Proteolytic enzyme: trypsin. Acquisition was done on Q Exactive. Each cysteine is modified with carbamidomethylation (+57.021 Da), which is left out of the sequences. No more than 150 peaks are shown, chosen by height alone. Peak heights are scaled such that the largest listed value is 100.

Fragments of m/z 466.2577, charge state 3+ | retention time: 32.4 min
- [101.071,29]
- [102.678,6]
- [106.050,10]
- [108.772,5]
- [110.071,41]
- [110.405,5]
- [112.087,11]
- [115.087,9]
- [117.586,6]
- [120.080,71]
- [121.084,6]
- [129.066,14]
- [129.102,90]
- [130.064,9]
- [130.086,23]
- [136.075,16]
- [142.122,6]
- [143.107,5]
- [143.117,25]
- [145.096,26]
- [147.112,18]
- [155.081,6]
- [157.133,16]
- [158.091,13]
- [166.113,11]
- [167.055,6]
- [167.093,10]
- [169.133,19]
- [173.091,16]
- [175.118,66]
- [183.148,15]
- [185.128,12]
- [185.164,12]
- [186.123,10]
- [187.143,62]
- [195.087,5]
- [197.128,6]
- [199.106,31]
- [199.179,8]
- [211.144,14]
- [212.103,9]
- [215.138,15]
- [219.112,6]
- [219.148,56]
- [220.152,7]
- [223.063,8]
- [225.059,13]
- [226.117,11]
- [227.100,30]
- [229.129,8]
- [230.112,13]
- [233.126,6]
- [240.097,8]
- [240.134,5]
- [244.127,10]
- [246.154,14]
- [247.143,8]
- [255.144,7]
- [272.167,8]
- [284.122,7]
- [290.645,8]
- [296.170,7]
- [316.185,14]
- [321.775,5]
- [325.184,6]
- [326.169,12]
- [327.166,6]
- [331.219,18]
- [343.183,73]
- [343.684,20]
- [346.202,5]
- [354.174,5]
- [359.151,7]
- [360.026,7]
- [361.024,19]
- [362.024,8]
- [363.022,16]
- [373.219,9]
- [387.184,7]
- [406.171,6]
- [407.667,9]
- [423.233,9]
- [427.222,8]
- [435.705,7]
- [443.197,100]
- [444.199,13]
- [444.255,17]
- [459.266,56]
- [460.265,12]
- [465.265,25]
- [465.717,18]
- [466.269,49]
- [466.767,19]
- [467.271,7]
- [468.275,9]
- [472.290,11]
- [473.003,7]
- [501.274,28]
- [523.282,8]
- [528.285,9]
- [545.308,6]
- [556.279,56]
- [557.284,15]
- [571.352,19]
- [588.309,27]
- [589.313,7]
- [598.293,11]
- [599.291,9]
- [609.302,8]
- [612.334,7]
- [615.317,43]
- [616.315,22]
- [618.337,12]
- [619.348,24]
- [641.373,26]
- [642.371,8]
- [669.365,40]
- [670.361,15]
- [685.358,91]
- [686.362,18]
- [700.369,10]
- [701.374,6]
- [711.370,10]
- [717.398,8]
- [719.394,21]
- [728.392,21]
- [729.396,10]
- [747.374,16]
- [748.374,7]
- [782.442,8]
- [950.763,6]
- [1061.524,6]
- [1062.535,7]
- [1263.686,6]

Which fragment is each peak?
y1 (175.118), y2 (246.154), y4 (444.255), y5 (501.274), y6 (615.317), b5 (443.197), b6 (556.279), b7 (669.365), b8 (782.442), y1-17 (158.091), y2-17 (229.129), y4-17 (427.222), y6-17 (598.293), y7-17 (711.370), a6 (528.285), a7 (641.373), int. GPTA (327.166), imm(R-17) (112.087), b5+i (444.199), b6+i (557.284), y6+i (616.315), a7+i (642.371)

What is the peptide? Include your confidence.
RGGGDIILNGPTAR [confident, 99%]

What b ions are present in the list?
b5, b6, b7 and b8.

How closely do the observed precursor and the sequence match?
Since the calculated m/z is 466.2600, the error works out to -5.0 ppm.

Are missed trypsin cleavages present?
Cleavage did not occur after R1; the total is 1.